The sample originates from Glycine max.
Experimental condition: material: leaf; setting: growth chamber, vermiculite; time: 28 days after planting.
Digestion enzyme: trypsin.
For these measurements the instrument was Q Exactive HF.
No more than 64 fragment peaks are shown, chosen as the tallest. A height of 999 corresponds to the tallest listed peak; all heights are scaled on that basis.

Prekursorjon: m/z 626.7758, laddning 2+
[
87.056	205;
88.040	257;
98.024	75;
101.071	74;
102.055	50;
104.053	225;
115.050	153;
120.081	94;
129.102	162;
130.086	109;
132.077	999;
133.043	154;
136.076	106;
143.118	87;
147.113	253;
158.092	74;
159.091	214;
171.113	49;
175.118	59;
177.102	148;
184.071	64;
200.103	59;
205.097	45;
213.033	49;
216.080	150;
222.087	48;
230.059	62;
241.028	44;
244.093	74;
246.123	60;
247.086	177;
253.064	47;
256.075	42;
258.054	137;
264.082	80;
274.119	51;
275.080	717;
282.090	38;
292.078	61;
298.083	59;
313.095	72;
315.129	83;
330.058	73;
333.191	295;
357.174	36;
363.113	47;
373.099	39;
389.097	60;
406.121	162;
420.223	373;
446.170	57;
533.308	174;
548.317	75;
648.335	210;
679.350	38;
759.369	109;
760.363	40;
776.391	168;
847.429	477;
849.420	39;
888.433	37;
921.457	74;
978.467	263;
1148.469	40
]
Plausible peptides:
1. NC(cam)MAQDLSWK, probability 0.99
Molecular formula: C52H81N15O17S2 | Explained intensity: 65% | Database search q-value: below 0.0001 | Neutral mass: 1251.537 Da
Matched peaks: 87.056: a1 | 88.040: imm. D | 101.071: imm. Q | 104.053: imm. M | 129.102: y1-18 | 130.086: y1-17 | 133.043: imm. C(cam) | 147.113: y1 | 159.091: imm. W | 200.103: internal AQ | 244.093: internal QD | 246.123: internal SW-28 | 247.086: a2 | 258.054: b2-17 | 264.082: internal C(cam)M-28 | 274.119: internal SW | 275.080: b2 | 292.078: internal C(cam)M | 315.129: internal AQD | 333.191: y2 | 357.174: internal QDL | 363.113: internal C(cam)MA | 389.097: b3-17 | 406.121: b3 | 420.223: y3 | 446.170: internal MAQD | 533.308: y4 | 648.335: y5 | 759.369: y6-17 | 776.391: y6 | 847.429: y7 | 978.467: y8